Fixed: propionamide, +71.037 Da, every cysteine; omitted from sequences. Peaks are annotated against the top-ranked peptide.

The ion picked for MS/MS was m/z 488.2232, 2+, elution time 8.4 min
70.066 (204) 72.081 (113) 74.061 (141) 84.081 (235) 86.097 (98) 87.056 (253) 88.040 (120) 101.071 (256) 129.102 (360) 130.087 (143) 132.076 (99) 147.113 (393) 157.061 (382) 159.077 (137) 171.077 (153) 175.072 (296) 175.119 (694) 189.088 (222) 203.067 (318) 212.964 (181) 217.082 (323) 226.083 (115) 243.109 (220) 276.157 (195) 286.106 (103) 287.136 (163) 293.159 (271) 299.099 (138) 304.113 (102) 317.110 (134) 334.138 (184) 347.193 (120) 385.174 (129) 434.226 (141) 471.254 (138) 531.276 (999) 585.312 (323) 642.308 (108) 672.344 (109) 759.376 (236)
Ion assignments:
m/z 70.066: Imm-P
m/z 84.081: Imm-K-17
m/z 87.056: Imm-N
m/z 88.040: Imm-D
m/z 101.071: Imm-Q
m/z 129.102: y1-18
m/z 130.087: y1-17
m/z 147.113: y1
m/z 175.072: a2
m/z 203.067: b2
m/z 276.157: y2
m/z 299.099: b3-18
m/z 317.110: b3
m/z 347.193: y3
m/z 385.174: internal PSAE
m/z 434.226: y4
m/z 531.276: y5
m/z 642.308: y6-17
Call: SDNQPSAEK
Match confidence: very high, 99%
Alternative assignments: none
Error: +1.4 ppm | Cleavages seen: 7 of 8 | From protein: Nesprin-2 (SYNE2, F1MF78) | Residues: 1077-1085 | Residues the ladder does not order: S1-D2
Likely co-fragmented peptide: TDSSPNQAR, 2+, precursor 488.23. Ions: y1 175.119, b2 217.082, b3 304.113, y5 585.312, y6 672.344, y7 759.376

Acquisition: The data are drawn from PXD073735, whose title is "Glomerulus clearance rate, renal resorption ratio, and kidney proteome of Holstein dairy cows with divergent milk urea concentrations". The sample analysed here came from Bos taurus. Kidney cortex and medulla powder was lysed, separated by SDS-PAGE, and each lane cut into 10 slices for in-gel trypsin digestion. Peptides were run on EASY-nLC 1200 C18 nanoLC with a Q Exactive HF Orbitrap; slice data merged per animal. Recorded for this sample: strain: German Holstein; material: kidney cortex and medulla; medium: total mixed ration, 15% crude protein. For digestion, trypsin was used. Instrument | Q Exactive HF.